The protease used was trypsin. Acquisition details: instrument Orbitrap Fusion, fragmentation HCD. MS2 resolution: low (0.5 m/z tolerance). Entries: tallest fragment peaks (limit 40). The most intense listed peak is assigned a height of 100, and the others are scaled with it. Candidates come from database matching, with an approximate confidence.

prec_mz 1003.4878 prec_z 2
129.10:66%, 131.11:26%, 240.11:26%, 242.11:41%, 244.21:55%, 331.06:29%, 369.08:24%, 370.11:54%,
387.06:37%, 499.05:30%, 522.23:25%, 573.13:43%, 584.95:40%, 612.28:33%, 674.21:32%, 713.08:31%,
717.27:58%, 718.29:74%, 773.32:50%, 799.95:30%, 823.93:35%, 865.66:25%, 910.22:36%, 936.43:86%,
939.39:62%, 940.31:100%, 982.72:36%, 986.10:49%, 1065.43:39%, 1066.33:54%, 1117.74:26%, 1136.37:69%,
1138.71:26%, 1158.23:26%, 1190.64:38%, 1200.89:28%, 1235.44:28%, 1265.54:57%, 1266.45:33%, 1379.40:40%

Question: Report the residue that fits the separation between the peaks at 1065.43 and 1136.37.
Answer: The spacing comes out at 70.94. That corresponds to alanine (A), residue mass 71.04.

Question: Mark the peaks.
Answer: 244.21 -> y2 +PK; 573.13 -> y6; 773.32 -> y8 +SL; 936.43 -> y9 +Y; 1065.43 -> y10 +E; 1136.37 -> y11 +A; 1265.54 -> y12 +E; 242.11 -> b2 +IQ; 370.11 -> b3 +Q; 499.05 -> b4 +E; 129.10 -> y1-H2O; 1266.45 -> y12 M+1

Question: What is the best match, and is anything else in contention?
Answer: IQQEELEAEYSLGNSAPK, very strong, 99%

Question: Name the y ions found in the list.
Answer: y2, y6, y8, y9, y10, y11 and y12.

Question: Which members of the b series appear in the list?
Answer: b2, b3 and b4.

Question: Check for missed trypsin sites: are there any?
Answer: Zero missed sites.